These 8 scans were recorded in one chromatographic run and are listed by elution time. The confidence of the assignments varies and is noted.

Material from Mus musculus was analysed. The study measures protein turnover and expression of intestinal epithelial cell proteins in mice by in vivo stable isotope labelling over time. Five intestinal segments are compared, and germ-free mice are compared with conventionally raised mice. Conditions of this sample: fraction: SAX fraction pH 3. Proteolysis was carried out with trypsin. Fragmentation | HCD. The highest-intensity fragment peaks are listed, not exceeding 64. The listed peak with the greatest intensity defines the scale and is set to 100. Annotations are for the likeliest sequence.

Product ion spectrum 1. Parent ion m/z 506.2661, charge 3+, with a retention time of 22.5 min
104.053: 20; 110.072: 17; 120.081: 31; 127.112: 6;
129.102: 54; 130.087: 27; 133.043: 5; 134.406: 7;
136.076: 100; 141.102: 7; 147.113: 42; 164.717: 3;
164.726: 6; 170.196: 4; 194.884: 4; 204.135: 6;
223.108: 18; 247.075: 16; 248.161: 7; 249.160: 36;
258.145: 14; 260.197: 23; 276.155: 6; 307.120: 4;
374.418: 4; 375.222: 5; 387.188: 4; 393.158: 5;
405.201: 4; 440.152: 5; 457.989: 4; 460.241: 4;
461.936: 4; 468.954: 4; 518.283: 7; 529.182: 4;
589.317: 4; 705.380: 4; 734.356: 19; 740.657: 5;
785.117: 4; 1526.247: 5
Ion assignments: -
Top candidate: none found

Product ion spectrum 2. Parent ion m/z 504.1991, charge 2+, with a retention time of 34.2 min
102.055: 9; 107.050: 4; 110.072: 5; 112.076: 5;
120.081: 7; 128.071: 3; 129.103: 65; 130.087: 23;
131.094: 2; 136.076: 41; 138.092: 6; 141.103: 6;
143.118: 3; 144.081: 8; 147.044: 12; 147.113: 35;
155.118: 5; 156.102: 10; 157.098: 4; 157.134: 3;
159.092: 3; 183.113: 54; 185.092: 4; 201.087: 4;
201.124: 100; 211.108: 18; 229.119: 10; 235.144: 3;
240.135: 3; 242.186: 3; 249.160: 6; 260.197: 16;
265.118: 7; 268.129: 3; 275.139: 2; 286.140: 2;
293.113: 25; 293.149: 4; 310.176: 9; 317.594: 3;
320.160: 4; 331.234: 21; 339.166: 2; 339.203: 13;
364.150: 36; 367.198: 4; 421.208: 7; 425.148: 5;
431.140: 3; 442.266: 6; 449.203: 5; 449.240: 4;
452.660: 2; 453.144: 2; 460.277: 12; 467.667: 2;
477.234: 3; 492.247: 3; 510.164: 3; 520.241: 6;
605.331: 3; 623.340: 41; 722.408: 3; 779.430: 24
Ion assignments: -
Top candidate: no peptide assigned
Some peaks fit a peptide that may have been co-isolated: EVGVYEALK (2+, m/z 504.27): y1 147.113, b2 229.119, y2 260.197, b3 286.140, y3 331.234, y4 460.277, y5 623.340, y6 722.408, y7 779.430

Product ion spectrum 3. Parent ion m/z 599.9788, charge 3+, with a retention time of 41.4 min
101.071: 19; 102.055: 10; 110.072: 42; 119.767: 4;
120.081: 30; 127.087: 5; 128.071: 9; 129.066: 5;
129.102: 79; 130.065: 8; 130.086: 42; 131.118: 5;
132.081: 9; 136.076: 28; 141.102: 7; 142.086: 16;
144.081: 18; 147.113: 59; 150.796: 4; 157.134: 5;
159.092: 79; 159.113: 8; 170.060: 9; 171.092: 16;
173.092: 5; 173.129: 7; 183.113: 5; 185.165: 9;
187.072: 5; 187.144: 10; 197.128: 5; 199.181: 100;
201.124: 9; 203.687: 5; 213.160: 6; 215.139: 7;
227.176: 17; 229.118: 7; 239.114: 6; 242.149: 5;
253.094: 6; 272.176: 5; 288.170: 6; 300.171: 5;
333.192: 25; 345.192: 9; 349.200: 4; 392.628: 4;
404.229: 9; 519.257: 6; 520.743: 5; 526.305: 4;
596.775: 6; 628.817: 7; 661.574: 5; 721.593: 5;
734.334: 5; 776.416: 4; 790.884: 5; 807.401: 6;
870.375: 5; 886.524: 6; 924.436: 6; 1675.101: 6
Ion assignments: -
Top candidate: no reliable match

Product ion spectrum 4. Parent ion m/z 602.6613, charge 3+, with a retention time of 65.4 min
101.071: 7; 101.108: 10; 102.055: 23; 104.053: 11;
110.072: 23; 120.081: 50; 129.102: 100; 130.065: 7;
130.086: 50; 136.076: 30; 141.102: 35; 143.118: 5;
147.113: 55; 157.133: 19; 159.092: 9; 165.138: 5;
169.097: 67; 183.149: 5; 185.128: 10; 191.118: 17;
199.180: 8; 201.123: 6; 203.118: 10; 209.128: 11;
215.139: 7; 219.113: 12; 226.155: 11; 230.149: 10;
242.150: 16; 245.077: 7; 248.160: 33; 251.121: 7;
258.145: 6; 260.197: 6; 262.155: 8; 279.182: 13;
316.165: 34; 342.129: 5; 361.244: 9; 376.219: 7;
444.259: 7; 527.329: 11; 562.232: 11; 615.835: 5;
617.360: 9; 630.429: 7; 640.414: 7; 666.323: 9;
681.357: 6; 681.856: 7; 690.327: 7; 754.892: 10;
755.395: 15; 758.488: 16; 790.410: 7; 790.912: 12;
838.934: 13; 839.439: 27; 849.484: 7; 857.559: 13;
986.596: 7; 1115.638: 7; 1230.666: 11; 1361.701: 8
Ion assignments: [(147.113, "y1"), (248.160, "y2"), (361.244, "y3"), (630.429, "y5"), (758.488, "y6"), (857.559, "y7"), (986.596, "y8"), (1115.638, "y9"), (1230.666, "y10"), (615.835, "y10^2"), (1361.701, "y11"), (681.357, "y11^2"), (754.892, "y12^2"), (790.410, "y13^2"), (838.934, "y14^2"), (226.155, "b2"), (444.259, "b4"), (690.327, "b6"), (666.323, "b11^2"), (129.102, "y1-18"), (130.086, "y1-17"), (230.149, "y2-18"), (209.128, "b2-17"), (279.182, "b3-18"), (101.108, "a1"), (316.165, "internal PAF"), (562.232, "internal PAFMD"), (101.071, "imm. Q"), (102.055, "imm. E"), (104.053, "imm. M"), (120.081, "imm. F"), (681.856, "y11^2 13C"), (755.395, "y12^2 13C"), (790.912, "y13^2 13C"), (839.439, "y14^2 13C")]
Top candidate: KPAFMDEEVQRILTK via the M+1 peak
Probability: 90%
Monoisotopic mass: 1803.9553 Da

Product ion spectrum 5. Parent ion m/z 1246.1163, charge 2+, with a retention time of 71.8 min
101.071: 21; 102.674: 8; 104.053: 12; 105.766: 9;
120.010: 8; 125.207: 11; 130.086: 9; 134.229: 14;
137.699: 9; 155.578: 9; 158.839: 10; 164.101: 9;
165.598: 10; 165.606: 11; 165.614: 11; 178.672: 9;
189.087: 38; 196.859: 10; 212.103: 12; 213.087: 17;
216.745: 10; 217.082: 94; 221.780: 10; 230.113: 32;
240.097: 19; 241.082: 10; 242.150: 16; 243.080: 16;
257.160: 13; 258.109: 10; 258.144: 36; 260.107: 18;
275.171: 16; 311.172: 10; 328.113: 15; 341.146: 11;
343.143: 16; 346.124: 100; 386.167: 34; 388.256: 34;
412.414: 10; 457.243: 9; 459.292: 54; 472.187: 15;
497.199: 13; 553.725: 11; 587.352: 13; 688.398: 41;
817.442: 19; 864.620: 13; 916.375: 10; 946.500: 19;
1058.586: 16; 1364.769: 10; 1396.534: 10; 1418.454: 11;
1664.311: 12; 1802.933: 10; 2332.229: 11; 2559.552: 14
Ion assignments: -
Top candidate: unidentified

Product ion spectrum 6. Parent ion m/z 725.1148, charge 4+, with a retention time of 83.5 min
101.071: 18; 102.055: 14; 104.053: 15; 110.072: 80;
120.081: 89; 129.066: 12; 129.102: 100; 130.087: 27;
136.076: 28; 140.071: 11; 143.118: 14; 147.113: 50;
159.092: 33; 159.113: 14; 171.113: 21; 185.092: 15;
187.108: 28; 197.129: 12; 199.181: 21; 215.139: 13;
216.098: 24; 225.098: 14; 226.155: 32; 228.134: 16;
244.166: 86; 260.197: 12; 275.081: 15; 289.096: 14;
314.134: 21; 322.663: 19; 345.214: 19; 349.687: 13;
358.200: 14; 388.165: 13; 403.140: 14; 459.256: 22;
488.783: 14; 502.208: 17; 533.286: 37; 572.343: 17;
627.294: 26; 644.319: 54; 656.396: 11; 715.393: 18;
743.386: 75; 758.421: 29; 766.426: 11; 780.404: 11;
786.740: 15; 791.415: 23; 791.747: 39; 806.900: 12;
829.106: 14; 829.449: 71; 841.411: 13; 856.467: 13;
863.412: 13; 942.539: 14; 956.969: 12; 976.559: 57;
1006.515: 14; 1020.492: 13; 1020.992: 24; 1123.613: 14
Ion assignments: -
Top candidate: none found

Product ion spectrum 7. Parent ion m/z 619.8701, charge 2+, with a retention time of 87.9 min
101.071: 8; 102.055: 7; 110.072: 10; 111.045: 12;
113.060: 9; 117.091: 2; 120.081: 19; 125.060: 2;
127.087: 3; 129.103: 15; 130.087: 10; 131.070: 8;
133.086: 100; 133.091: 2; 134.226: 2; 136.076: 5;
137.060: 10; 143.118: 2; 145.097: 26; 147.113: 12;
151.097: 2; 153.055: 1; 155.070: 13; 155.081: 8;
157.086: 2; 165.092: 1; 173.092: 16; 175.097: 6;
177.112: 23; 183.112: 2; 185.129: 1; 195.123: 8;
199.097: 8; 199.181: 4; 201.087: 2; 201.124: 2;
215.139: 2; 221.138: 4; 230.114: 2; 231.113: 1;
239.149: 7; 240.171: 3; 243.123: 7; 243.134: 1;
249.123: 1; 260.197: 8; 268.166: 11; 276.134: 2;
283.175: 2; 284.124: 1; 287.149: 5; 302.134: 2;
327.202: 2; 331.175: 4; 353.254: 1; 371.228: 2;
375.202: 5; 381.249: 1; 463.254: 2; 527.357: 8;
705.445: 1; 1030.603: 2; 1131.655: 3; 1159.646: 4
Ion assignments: -
Top candidate: unknown

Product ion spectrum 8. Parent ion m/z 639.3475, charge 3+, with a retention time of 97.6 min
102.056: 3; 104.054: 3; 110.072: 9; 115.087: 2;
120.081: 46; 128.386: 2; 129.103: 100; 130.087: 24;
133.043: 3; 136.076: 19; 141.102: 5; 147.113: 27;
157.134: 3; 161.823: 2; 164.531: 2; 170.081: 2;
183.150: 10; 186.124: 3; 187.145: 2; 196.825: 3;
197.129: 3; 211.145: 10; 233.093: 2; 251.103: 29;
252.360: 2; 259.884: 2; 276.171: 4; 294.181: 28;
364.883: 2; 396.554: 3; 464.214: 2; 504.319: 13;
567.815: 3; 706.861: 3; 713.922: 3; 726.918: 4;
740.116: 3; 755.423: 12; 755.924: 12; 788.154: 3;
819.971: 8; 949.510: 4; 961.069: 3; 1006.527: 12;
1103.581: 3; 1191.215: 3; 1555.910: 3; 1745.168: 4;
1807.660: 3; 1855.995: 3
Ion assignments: [(147.113, "y1"), (294.181, "y2"), (504.319, "y4"), (726.918, "y12^2"), (755.423, "y13^2"), (464.214, "b4"), (706.861, "b12^2"), (129.103, "y1-18"), (130.087, "y1-17"), (276.171, "y2-18"), (251.103, "a2"), (183.150, "internal PL-28"), (186.124, "internal KG"), (211.145, "internal PL"), (102.056, "imm. E"), (120.081, "imm. F"), (136.076, "imm. Y"), (755.924, "y13^2 13C")]
Top candidate: DYKGPNPRELLEPLFK
Probability: 90%
Monoisotopic mass: 1915.0203 Da
Taxon: Mus musculus